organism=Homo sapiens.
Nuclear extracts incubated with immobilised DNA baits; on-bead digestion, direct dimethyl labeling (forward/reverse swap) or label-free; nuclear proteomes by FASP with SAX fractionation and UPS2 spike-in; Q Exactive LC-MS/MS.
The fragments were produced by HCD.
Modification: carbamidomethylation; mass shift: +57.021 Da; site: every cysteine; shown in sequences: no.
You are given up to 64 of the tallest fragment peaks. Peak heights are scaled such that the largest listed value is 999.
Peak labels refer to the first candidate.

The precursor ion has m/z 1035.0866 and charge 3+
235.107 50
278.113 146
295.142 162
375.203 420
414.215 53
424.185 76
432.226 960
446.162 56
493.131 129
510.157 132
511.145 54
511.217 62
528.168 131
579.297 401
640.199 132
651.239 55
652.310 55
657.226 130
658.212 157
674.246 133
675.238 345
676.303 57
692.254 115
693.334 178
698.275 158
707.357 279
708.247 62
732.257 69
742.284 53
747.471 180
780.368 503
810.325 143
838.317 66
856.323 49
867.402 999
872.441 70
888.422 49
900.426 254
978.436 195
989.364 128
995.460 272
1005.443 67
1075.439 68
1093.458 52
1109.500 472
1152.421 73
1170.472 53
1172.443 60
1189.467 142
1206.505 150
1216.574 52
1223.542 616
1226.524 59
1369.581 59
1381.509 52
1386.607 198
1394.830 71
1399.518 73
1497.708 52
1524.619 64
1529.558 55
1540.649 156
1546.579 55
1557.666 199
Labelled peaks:
375.203 → y3+
432.226 → y4+
579.297 → y5+
693.334 → y6+
780.368 → y7+
867.402 → y8+
995.460 → y9+
1109.500 → y10+
1223.542 → y11+
1386.607 → y12+
1557.666 → y14+
1206.505 → y23++
692.254 → b7+
1399.518 → b15+
1546.579 → b16+
414.215 → y4-H2O+
676.303 → y6-NH3+
978.436 → y9-NH3+
1369.581 → y12-NH3+
1540.649 → y14-NH3+
528.168 → b6-NH3+
674.246 → b7-H2O+
675.238 → b7-NH3+
732.257 → b8-NH3+
989.364 → b12-H2O+
1152.421 → b13-H2O+
1381.509 → b15-H2O+
1529.558 → b16-NH3+
278.113 → int YN
Leading candidate: GNDGSNFGGGGSYNDFGNYNNQSSNFGPMK [fairly high, 90%]
Theoretical neutral mass: 3102.2435 Da; Precursor error: -1.8 ppm; Share of listed intensity explained: 68%; Cleavages seen: 13 of 29; Precursor neutral mass: 3102.238 Da; Order not shown by the fragments: G1-F7, G8-D15, G17-N18, P28-K30